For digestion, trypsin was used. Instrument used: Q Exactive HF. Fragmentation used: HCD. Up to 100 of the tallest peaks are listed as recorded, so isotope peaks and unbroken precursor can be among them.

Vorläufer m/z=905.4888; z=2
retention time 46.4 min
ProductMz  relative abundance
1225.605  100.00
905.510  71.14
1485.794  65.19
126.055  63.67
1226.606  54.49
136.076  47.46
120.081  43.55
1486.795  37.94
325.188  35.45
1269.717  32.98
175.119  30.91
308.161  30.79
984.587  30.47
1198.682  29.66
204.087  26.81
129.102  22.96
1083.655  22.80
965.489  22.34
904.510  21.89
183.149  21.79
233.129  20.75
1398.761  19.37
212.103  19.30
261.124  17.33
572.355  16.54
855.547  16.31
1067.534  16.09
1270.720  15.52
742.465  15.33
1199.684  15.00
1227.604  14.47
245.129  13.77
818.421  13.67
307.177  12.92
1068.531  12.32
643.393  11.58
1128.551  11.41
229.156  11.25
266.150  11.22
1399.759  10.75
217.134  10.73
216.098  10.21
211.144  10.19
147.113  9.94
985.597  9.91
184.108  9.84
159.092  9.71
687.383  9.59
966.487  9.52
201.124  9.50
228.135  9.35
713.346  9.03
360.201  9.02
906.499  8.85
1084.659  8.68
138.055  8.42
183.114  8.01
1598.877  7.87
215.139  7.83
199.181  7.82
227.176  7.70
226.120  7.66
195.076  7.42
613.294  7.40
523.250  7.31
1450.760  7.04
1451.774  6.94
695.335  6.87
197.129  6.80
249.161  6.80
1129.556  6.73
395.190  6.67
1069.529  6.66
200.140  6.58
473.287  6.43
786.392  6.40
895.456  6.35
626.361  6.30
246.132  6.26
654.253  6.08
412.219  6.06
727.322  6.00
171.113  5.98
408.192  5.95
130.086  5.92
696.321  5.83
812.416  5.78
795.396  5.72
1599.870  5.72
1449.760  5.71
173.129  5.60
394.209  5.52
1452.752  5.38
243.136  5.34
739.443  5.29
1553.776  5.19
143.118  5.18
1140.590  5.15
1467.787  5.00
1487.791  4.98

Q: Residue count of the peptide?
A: 16 residues.

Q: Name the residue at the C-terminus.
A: That is arginine (R).

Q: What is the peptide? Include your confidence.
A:
  NPISEADVEIVQNLLR (near certain, 99%)

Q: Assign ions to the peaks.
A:
* 175.119 = y1
* 643.393 = y5
* 742.465 = y6
* 855.547 = y7
* 984.587 = y8
* 1083.655 = y9
* 1198.682 = y10
* 1269.717 = y11
* 1398.761 = y12
* 1485.794 = y13
* 1598.877 = y14
* 212.103 = b2
* 325.188 = b3
* 412.219 = b4
* 727.322 = b7
* 626.361 = y5-NH3
* 1467.787 = y13-H2O
* 195.076 = b2-NH3
* 307.177 = b3-H2O
* 308.161 = b3-NH3
* 394.209 = b4-H2O
* 395.190 = b4-NH3
* 523.250 = b5-H2O
* 184.108 = a2
* 985.597 = y8 iso1
* 1084.659 = y9 iso1
* 1199.684 = y10 iso1
* 1270.720 = y11 iso1
* 1399.759 = y12 iso1
* 1486.795 = y13 iso1
* 1487.791 = y13 iso2
* 1599.870 = y14 iso1

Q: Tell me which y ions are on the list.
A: y1, y5, y6, y7, y8, y9, y10, y11, y12, y13 and y14.

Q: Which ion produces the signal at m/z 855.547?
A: m/z 855.547, ion y7, the last 7 residues (IVQNLLR), charge 1+.

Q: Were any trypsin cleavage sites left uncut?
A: Missed cleavages: none.

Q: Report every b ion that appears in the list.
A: b2, b3, b4 and b7.